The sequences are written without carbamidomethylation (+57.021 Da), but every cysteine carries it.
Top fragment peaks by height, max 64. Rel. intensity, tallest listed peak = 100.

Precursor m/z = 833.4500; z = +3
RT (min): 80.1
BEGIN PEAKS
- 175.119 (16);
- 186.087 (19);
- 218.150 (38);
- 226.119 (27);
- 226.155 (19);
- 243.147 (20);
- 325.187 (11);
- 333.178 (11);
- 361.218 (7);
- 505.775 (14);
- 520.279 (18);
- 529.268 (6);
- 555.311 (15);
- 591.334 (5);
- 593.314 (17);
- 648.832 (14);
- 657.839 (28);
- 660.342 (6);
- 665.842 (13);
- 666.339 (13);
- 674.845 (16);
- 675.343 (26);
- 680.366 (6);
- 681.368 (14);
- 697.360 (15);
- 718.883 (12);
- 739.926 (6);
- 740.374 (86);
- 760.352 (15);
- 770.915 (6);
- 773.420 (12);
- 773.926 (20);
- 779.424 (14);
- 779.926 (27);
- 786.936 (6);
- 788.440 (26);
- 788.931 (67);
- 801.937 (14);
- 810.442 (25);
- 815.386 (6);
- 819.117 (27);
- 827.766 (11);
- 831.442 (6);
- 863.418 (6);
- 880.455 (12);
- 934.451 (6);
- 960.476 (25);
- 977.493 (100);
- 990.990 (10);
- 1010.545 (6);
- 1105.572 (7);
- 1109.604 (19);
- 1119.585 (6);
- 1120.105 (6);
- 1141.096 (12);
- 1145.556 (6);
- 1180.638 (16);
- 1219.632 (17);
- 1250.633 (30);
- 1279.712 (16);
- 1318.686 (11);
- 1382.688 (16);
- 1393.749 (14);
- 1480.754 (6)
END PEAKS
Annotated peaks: 218.150 is y2 | 333.178 is y3 | 680.366 is y6 | 880.455 is y8 | 977.493 is y9 | 1105.572 is y10 | 1219.632 is y11 | 1318.686 is y12 | 773.420 is y15 2+ | 1010.545 is b10 | 505.775 is b10 2+ | 1109.604 is b11 | 555.311 is b11 2+ | 1180.638 is b12 | 1279.712 is b13 | 1393.749 is b14 | 1141.096 is b22 2+ | 863.418 is y8-NH3 | 960.476 is y9-NH3 | 827.766 is parent-NH3 3+ | 325.187 is int(GPGL) | 773.926 is y15 2+ M+1
Top candidate: (+43.01)-ARGPGLEKTGVAVNKPAEFTVDAK (favoured, 80%); alternatively ARGPGLEK(+43.01)TGVAVNKPAEFTVDAK (outside chance, 10%)
Source protein: Filamin-A (FLNA, P21333) | Location: 677-700 | Protein's organism: Homo sapiens | Precursor neutral mass: 2497.328 Da

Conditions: Biological source: Homo sapiens. Recorded for this sample: material: saphenous vein tissue; clinical group: varicose vein; extract: 4 M guanidine hydrochloride extract. Protease for the digest: trypsin. Fragmentation used: HCD.